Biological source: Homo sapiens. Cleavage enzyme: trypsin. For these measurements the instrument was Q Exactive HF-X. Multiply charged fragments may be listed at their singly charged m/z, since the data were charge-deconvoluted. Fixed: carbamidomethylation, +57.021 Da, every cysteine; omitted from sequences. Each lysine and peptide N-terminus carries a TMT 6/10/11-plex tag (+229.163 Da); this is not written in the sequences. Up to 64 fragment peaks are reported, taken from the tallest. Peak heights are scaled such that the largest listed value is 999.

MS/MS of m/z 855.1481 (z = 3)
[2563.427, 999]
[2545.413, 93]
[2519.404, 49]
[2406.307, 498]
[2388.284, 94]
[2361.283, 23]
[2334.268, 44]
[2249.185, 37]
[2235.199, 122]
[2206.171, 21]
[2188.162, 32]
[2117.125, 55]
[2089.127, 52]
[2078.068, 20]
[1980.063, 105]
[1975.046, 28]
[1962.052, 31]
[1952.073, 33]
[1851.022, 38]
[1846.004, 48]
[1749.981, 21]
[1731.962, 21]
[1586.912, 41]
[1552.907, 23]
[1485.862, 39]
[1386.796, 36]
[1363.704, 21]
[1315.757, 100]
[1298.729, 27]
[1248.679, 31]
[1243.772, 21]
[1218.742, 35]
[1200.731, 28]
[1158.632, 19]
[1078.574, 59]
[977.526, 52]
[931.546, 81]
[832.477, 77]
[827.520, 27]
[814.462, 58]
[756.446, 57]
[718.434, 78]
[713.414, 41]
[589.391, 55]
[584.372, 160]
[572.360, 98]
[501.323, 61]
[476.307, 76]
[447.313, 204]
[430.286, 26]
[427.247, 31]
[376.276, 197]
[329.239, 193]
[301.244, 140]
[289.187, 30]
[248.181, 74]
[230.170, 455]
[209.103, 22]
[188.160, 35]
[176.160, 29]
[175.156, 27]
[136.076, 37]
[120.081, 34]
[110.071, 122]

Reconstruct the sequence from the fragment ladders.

Precursor (3+) at m/z 855.1481: neutral mass 2562.422 Da.

The y series goes from the C-terminus, and its starting value is water plus a proton (19.018):
y1 376.276: +357.258 = K(+229.16)
y2 447.313: +71.037 = A
y3 584.372: +137.059 = H
y4 713.414: +129.042 = E
y5 814.462: +101.048 = T
y6 977.526: +163.064 = Y
y7 1078.574: +101.048 = T
y9 1248.679: +170.105 = a gap (could be A + V, or G + L/I, in either order)
y10 1363.704: +115.025 = D
y ion 1731.962: +368.258 = an unresolved gap
y ion 1846.004: +114.042 = N
y ion 1975.046: +129.042 = E
y ion 2235.199: +260.153 = a gap (could be F + L/I, in either order)
End of the y ladder to MH+: 328.23 = V with the terminal +229.16

b ladder as read from the N-terminus, with a proton (1.007) as the base:
b1 329.239: +328.232 = V with the terminal +229.16
b2 476.307: +147.068 = F
b3 589.391: +113.084 = L/I
b4 718.434: +129.043 = E
b5 832.477: +114.043 = N
b6 931.546: +99.069 = V
b8 1200.731: +269.185 = a gap (could be L/I + R, in either order)
b9 1315.757: +115.026 = D
b10 1386.796: +71.039 = A
b11 1485.862: +99.066 = V
b12 1586.912: +101.050 = T
b13 1749.981: +163.069 = Y
b14 1851.022: +101.041 = T
b15 1980.063: +129.041 = E
b16 2117.125: +137.062 = H
b17 2188.162: +71.037 = A
Delta (MH+ - H2O - last b): 357.26 = K(+229.16)

Combined: VFLENV[269.185]DAVTYTEHAK. These steps give only the mass of each gap. Each L may be isoleucine.

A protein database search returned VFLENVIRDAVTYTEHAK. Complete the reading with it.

IR accounts for the 269.185 gap (calc. 269.185).
Total: 2562.421 Da calculated, 2562.422 Da from the precursor.

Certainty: 0.99
What each peak is: {"immonium H": 110.07, "immonium F": 120.08, "immonium Y": 136.08, "internal HA": 209.10, "cleaved tag": 230.17, "a1": 301.24, "b1": 329.24, "y1": 376.28, "y2-NH3": 430.29, "y2": 447.31, "b2": 476.31, "y3": 584.37, "b3": 589.39, "y4": 713.41, "b4": 718.43, "y5": 814.46, "b5": 832.48, "b6": 931.55, "y6": 977.53, "y7": 1078.57, "b8": 1200.73, "y9": 1248.68, "b9-NH3": 1298.73, "b9": 1315.76, "y10": 1363.70, "b10": 1386.80, "b11": 1485.86, "b12": 1586.91, "y13": 1731.96, "b13": 1749.98, "y14": 1846.00, "b14": 1851.02, "a15": 1952.07, "b15-H2O": 1962.05, "y15": 1975.05, "b15": 1980.06, "a16": 2089.13, "b16": 2117.13, "b17": 2188.16, "y17": 2235.20, "prec": 2563.43}